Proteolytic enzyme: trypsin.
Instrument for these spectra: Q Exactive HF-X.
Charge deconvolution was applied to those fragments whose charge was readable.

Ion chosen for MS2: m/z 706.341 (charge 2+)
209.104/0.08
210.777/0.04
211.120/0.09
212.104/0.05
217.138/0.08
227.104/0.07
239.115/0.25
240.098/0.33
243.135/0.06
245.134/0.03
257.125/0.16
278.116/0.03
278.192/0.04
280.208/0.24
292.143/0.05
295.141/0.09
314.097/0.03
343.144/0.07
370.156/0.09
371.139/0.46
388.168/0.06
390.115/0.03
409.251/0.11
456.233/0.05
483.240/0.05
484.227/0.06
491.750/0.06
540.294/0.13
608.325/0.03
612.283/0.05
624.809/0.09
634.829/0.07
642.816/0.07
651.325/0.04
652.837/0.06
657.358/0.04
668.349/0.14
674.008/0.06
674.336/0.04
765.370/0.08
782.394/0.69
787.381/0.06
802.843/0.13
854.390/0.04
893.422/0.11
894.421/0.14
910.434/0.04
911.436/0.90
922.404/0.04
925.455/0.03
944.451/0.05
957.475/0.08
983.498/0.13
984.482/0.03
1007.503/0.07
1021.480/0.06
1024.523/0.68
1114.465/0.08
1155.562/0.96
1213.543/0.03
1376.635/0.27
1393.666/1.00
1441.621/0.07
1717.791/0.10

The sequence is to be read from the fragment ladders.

A precursor at m/z 706.341 with charge 2+ means a neutral mass of 1410.667 Da.

From a start of water plus a proton (19.018), the y ions read from the C-terminal end:
y 280.208: +261.190 = an unresolved gap
y 409.251: +129.043 = E
y 540.294: +131.043 = M
y 668.349: +128.055 = Q
y 782.394: +114.045 = N
y 911.436: +129.042 = E
y 1024.523: +113.087 = L/I
y 1155.562: +131.039 = M
Mass difference, last y ion to MH+: 256.11 = perhaps Q + Q

Reading from the N-terminal end, the b series starts at a proton (1.007):
b2 257.125: +256.118 = perhaps Q + Q
b3 388.168: +131.043 = M

So far the sequence reads [gap 256.118]MLENQME[gap 261.190], with masses in place of the unread parts. Each L may be isoleucine.

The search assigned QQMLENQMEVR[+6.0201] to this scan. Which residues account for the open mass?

256.118 Da is QQ, whose residues add up to 256.117.
261.190 Da is VR[+6.0201], whose residues add up to 261.190.
Peptide mass: 1410.669 Da (calculated).

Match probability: 99%
Annotated peaks:
217.138 int(ML-CO)
239.115 b2-H2O
240.098 b2-NH3
243.135 int(LE)
245.134 int(ML)
257.125 b2
280.208 y2
370.156 b3-H2O
371.139 b3-NH3
388.168 b3
409.251 y3
483.240 b4-H2O
484.227 b4-NH3
540.294 y4
612.283 b5-H2O
651.325 y5-NH3
668.349 y5
765.370 y6-NH3
782.394 y6
854.390 b7-H2O
893.422 y7-H2O
911.436 y7
1007.503 y8-NH3
1024.523 y8
1114.465 b9-H2O
1155.562 y9
1213.543 b10-H2O